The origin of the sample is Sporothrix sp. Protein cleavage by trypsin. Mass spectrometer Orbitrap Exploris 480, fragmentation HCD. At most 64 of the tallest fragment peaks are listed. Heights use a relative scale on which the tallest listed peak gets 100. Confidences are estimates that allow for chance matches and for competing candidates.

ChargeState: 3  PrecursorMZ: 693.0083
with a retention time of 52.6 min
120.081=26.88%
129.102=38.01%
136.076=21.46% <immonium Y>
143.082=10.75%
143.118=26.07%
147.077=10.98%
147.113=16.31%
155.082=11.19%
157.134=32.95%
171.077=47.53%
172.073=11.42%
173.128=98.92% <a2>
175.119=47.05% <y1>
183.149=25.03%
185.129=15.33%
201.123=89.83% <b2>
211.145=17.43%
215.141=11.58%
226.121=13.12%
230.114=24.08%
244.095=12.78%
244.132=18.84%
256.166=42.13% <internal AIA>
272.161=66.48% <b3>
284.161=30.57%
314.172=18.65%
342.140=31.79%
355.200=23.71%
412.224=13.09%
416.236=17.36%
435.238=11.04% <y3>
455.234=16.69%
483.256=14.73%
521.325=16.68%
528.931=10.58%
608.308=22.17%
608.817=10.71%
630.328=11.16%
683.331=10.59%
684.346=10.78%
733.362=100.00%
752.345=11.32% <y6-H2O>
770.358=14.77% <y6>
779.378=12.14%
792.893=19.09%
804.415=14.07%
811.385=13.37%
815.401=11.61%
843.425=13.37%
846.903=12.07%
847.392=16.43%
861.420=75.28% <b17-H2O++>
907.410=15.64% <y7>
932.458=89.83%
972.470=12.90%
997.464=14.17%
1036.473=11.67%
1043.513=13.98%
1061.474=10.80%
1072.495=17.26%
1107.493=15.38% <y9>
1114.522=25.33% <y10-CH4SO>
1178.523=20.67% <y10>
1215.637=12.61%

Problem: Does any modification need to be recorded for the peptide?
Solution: Yes: oxidation on M16.

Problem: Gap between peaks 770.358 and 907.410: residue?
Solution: Delta = 137.052; match: histidine (H) (residue mass 137.059).

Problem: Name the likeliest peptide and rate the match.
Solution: SLAIATQDVAAEHSTM[Oxidation]PYR
Confidence in the match: near certain

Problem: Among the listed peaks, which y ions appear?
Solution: y1, y3, y6, y7, y9 and y10.

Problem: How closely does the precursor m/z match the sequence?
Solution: The expected m/z is 693.0055, making the error +4.1 ppm.